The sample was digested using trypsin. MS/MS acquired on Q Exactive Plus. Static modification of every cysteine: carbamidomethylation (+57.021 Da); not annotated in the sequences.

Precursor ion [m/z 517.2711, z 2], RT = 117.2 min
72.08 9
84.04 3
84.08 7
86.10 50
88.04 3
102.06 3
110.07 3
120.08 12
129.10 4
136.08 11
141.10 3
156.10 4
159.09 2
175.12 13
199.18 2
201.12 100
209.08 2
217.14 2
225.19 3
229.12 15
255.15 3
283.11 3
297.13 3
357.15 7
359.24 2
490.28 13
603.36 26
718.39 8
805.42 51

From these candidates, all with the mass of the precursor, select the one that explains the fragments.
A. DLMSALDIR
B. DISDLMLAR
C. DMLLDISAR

The peptide is DISDLMLAR (B). b and y ions matched to peaks: 3 for A, 7 for B and 1 for C.

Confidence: 99%
Interpreted peaks:
mz,ion
86.10,imm L/I
88.04,a1
175.12,y1
201.12,a2
229.12,b2
359.24,y3
490.28,y4
603.36,y5
718.39,y6
805.42,y7